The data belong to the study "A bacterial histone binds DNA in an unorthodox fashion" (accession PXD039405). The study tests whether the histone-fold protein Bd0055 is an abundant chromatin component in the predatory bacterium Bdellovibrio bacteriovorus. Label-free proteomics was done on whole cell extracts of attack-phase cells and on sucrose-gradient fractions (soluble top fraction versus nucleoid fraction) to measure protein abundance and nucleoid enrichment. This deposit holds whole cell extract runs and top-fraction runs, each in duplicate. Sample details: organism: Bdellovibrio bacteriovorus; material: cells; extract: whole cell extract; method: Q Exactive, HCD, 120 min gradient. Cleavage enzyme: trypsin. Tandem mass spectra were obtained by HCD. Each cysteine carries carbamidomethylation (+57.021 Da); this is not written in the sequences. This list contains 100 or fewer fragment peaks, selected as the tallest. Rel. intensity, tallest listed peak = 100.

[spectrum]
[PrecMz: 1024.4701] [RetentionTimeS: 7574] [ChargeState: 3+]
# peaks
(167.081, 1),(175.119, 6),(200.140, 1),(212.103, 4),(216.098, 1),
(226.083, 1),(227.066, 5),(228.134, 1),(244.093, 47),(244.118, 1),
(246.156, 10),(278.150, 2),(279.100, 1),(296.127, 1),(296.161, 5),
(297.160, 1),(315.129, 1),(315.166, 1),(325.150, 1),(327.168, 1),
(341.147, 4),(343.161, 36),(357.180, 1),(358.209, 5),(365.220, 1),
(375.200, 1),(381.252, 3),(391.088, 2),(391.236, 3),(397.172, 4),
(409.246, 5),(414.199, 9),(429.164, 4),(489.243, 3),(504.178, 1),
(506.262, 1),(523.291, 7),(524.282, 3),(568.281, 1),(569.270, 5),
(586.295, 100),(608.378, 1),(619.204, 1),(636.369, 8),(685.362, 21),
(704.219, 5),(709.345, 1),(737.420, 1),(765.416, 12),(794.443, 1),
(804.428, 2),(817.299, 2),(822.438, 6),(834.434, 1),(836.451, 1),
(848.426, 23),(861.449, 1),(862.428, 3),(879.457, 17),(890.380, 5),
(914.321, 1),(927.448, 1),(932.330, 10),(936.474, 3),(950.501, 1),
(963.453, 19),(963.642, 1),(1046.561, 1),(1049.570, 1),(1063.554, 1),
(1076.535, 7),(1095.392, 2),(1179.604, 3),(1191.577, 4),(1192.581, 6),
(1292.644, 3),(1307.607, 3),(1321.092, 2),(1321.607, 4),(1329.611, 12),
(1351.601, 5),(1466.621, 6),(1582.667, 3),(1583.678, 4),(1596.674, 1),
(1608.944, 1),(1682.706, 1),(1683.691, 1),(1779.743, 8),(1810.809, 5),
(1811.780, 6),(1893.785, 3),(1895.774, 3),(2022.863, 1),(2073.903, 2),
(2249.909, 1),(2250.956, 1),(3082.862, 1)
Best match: DQVAPPTINLENPSEDCDLDYVPNEAR (99%)
Modified residues: only the fixed ones
Theoretical neutral mass: 3070.3826 Da
Precursor mass error: +1.9 ppm
From protein: 3-oxoacyl-[acyl-carrier-protein] synthase 2 (B9G79_09055, A0A1Z3N8A4)
Position in protein: 369-395
Organism: Bdellovibrio bacteriovorus
Measured neutral mass: 3070.388 Da
Ion assignments: y5 = 586.295 | b2 = 244.093 | b3 = 343.161 | y7 = 848.426 | y6 = 685.362 | y8 = 963.453 | y23^2+ = 1329.611 | y2 = 246.156 | b4 = 414.199 | y15 = 1779.743 | int. PPTINL = 636.369 | int. PPTIN = 523.291 | y9 = 1076.535 | y1 = 175.119 | b8 = 822.438 | y12 = 1466.621 | y10 isotope = 1192.581 | y15^2+ = 890.380 | int. PSEDCD = 704.219 | y5-17 = 569.270 | int. PPTI = 409.246 | y11 = 1351.601 | int. PPT = 296.161 | b2-17 = 227.066 | y10 = 1191.577 | int. PSED = 429.164 | int. ENP = 341.147 | b4-17 = 397.172 | int. NP = 212.103 | b12 = 1292.644 | y4 = 489.243 | y16 = 1893.785 | b9 = 936.474 | b8-18 = 804.428 | int. PPT-18 = 278.150 | y23-17^2+ = 1321.092 | a2 = 216.098 | int. QV = 228.134 | b2-18 = 226.083 | y3 = 375.200 | y17 = 2022.863 | int. DCDL = 504.178 | y5-18 = 568.281 | int. VAPP = 365.220 | int. NLE = 357.180 | int. NEA = 315.129 | b3-18 = 325.150 | a8 = 794.443 | b10 = 1049.570 | a3 = 315.166 | y14 = 1682.706 | int. DY = 279.100 | int. QV-28 = 200.140 | b7 = 709.345